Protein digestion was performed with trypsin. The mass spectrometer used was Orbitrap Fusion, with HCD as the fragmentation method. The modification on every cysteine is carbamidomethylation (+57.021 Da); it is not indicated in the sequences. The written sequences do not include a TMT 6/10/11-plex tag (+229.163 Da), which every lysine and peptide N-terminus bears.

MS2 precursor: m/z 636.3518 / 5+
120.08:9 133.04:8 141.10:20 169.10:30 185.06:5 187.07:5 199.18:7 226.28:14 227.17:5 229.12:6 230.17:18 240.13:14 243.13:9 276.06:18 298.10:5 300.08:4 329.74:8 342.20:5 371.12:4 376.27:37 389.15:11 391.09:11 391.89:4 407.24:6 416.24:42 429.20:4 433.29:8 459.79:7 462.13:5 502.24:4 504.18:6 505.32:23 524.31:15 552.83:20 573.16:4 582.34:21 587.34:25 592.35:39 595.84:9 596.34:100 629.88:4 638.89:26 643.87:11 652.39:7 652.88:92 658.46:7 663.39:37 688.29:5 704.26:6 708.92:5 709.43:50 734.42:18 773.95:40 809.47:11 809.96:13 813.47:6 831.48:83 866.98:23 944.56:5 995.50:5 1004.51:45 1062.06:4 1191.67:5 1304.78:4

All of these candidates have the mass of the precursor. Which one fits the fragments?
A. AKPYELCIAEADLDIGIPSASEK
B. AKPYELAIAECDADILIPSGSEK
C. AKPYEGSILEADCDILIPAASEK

Answer: C

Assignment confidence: firm
Fragment annotation: 133.04 -> imm. C(cam), 141.10 -> int(PA-CO), 169.10 -> int(PA), 187.07 -> int(EG), 199.18 -> int(IL-CO), 227.17 -> int(IL), 229.12 -> int(DI), 230.17 -> tag ion, 240.13 -> int(PAA), 243.13 -> int(LE), 276.06 -> int(DC), 329.74 -> b2²⁺, 342.20 -> int(DIL), 376.27 -> y1, 389.15 -> int(CDI), 391.09 -> int(DCD), 407.24 -> y6-H2O²⁺, 416.24 -> y6²⁺, 429.20 -> int(LEAD), 459.79 -> b4²⁺, 462.13 -> int(ADCD), 502.24 -> int(CDIL), 504.18 -> int(DCDI), 505.32 -> y2, 524.31 -> b5²⁺, 552.83 -> b6²⁺, 587.34 -> b7-H2O²⁺, 592.35 -> y3, 596.34 -> b7²⁺, 643.87 -> b8-H2O²⁺, 652.88 -> b8²⁺, 658.46 -> b2, 663.39 -> y4, 709.43 -> b9²⁺, 734.42 -> y5, 773.95 -> b10²⁺, 809.47 -> b11²⁺, 813.47 -> y6-H2O, 831.48 -> y6, 866.98 -> b12²⁺, 944.56 -> y7, 995.50 -> b14-H2O²⁺, 1004.51 -> b14²⁺, 1191.67 -> b7